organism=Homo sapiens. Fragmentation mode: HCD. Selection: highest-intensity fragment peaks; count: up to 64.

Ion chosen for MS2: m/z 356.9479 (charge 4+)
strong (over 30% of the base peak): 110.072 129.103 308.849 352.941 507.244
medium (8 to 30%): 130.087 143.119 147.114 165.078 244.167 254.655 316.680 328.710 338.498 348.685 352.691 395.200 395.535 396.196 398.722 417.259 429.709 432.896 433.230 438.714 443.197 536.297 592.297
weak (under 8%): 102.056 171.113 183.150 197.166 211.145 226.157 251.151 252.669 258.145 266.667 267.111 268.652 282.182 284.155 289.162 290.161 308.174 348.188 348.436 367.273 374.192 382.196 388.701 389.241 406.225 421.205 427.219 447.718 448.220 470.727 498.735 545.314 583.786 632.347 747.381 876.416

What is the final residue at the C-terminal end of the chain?
K, that is, lysine.

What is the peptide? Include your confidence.
KLGIHEDSQNRK (99%)

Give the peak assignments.
H immonium: 110.072
y1-H2O: 129.103
parent-NH3++++ 13C: 352.941
y8++: 507.244
y1: 147.114
parent-NH3++++: 352.691
y10++: 592.297
y11+++ 13C: 433.230
y1-NH3: 130.087
y5++: 316.680
y7++: 438.714
y11+++: 432.896
int LG-CO: 143.119
y8+++: 338.498
y10+++ 13C: 395.535
y7-H2O++: 429.709
y3: 417.259
y10+++: 395.200
y6++: 374.192
y10-NH3++: 583.786
b7-NH3++: 388.701
y7: 876.416
int GIH: 308.174
int HE: 267.111
y6: 747.381
E immonium: 102.056
y5: 632.347
y4: 545.314
int IH: 251.151
b3-NH3: 282.182
int LG: 171.113
y8-NH3++: 498.735
b5-NH3++: 266.667

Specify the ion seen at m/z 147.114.
m/z 147.114 is assigned as y1, that is, the last residue (K), charge 1+.

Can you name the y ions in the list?
y1, y3, y4, y5, y6, y7, y8, y10 and y11.